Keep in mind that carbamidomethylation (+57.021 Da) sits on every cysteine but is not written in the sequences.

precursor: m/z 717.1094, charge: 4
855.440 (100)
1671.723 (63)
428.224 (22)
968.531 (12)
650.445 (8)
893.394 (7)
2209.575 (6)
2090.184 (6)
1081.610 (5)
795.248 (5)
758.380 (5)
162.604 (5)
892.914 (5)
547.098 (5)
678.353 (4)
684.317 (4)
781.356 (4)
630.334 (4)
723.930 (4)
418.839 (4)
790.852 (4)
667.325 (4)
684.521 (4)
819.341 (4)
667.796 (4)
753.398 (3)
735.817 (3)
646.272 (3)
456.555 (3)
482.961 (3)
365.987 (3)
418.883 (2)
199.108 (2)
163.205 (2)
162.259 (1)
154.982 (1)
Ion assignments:
| m/z | ion |
|---|---|
| 630.33 | y5 |
| 758.38 | y6 +Q |
| 855.44 | y7 +P |
| 428.22 | y7(2+) |
| 968.53 | y8 +I |
| 1081.61 | y9 +I |
| 1671.72 | b15 |
| 892.91 | b16(2+) +I |
Proposed peptide: MSHPIKNTSDANSCQIIIPQNQVNR
P(correct): 0.90
Modifications: only the fixed ones; Molecular formula: C118H197N39O40S2; Precursor mass error: +2.2 ppm; Bonds covered: 6 of 24; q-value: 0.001; Stretches of unproven order: M1-Q15, N21-R25

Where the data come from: The analysed material came from Carassius carassius. Recorded for this sample: material: brain; extract: phosphopeptides (TiO2 enrichment). The proteins had been digested by trypsin. Spectrometer: Q Exactive.